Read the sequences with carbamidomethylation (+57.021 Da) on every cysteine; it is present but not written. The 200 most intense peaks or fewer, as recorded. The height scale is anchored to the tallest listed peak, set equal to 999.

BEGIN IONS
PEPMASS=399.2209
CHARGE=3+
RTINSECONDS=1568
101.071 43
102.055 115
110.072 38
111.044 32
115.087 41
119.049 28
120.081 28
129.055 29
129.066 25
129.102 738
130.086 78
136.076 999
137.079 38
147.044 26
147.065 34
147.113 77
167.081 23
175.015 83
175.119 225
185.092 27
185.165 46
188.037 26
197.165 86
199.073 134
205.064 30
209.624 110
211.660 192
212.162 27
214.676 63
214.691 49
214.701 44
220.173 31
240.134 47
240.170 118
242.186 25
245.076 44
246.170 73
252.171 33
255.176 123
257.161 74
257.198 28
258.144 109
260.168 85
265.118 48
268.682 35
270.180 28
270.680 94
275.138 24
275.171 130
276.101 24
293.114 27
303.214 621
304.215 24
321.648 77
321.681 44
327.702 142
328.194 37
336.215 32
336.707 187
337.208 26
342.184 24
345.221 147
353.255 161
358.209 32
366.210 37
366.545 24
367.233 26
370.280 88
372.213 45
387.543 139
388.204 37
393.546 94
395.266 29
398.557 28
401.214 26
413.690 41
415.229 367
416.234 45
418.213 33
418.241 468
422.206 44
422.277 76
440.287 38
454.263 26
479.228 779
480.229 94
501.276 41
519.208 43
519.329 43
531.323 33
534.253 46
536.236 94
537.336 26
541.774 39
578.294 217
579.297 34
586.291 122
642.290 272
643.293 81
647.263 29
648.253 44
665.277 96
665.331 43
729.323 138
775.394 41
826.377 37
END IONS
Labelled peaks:
147.113	y1 +K
275.171	y2 +Q
422.206	y3 +M[Oxidation]
479.228	y4 +G
642.290	y5 +Y
321.648	y5^2
729.323	y6 +S
826.377	y7 +P
413.690	y7^2
257.198	b2 +KK
129.102	b2^2
370.280	b3 +L
130.086	y1-NH3
257.161	y2-H2O
258.144	y2-NH3
358.209	y3-CH4SO
415.229	y4-CH4SO
578.294	y5-CH4SO
240.170	b2-NH3
353.255	b3-NH3
537.336	b5-NH3
268.682	b5-H2O^2
393.546	parent-NH3^3
167.081	internal-PS-H2O
185.092	internal-PS
205.064	internal-GM[Oxidation]
242.186	internal-KL
276.101	internal-M[Oxidation]Q
101.071	immonium Q
136.076	immonium Y
137.079	immonium Y iso1
416.234	y4-CH4SO iso1
480.229	y4 iso1
579.297	y5-CH4SO iso1
643.293	y5 iso1
Top candidate: KKLPSYGM[Oxidation]QK - 0.99
PTMs: oxidation on M8
Chemical formula: C53H90N14O15S
Precursor mass error: -1.8 ppm
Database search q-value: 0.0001
Species: Mus musculus
Neutral mass: 1194.641 Da

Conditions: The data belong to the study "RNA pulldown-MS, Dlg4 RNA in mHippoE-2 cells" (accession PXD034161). Species: Mus musculus. The study seeks RNA-binding proteins that prefer m6A-modified RNA, using a biotinylated RNA bait from a known m6A site in the Dlg4 (PSD-95) mRNA 3'-UTR. Lysates of a mouse hippocampal cell line were pulled down with m6A-RNA, unmodified A-RNA or no RNA, and the eluates were compared by proteomics. Sample details: strain: mHippoE-2; material: hippocampal cell line lysate; extract: RNA pulldown, streptavidin-agarose, biotin elution. Enzyme: trypsin. Mass spectrometer used: Q Exactive HF.